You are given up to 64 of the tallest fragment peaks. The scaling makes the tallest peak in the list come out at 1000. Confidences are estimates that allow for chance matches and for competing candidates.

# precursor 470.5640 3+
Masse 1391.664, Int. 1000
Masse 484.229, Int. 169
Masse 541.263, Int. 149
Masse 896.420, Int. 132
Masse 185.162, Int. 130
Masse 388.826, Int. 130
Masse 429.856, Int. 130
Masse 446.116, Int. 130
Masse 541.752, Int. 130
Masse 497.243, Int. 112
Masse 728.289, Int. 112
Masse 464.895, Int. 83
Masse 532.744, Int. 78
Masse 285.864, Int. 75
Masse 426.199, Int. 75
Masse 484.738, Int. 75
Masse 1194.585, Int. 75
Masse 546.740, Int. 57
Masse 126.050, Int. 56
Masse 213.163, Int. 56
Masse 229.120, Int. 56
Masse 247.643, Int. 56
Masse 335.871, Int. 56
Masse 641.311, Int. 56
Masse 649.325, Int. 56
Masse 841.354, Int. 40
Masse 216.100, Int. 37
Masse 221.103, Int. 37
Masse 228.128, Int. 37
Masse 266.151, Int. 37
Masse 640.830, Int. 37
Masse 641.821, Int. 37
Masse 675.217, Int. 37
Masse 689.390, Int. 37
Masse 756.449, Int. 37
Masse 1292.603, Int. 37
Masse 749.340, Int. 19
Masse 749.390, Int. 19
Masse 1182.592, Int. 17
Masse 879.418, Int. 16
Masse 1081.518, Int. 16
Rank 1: QSLNASAEDRYR
Certainty: 0.99
Chemical formula: C57H92N20O22
Theoretical neutral mass: 1408.6695 Da
Precursor mass error: +0.5 ppm
Explained intensity: 28%
Backbone bonds with an ion: 6 of 11
Precursor neutral mass: 1408.670 Da
Ion assignments:
  216.100 b2
  247.643 y3^2+
  426.199 b4-17
  464.895 precursor-17^3+
  484.229 y8^2+
  497.243 b5-17
  532.744 y9-17^2+
  541.263 y9^2+
  641.311 y11^2+
  896.420 y7
  1081.518 y9
  1194.585 y10

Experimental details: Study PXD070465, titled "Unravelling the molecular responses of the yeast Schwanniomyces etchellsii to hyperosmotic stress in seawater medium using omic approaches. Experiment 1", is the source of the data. Experimental condition: organism: Schwanniomyces etchellsii; strain: CECT 11406; material: yeast cells. Digestion was done with trypsin. Instrument used: TripleTOF 6600+.